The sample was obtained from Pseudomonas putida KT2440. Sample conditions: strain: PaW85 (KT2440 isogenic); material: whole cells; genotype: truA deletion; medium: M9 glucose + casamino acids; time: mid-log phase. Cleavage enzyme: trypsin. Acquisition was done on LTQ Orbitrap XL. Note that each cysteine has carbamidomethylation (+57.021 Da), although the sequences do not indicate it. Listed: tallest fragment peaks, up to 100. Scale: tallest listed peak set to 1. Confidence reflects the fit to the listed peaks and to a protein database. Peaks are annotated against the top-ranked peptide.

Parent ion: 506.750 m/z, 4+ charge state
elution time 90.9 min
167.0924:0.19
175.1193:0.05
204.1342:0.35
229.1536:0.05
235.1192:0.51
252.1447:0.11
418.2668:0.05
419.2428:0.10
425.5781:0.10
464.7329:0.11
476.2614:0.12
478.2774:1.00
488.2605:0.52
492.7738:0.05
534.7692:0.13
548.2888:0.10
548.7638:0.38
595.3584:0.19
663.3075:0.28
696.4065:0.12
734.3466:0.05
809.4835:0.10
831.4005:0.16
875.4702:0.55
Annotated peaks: y1 175.1193, y3 419.2428, y4 548.2888, y5 663.3075, y6 734.3466, y7 831.4005, y8 2+ 464.7329, b10 2+ 548.7638
Putative IDs: {"HSSIKEEEGVPPADEMIR": "90%"}
PTMs: none | Elemental formula: C85H138N24O31S | Theoretical neutral mass: 2022.9681 Da | Share of listed intensity explained: 23% | Cleavages seen: 7 of 17 | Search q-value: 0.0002 | Measured neutral mass: 2022.971 Da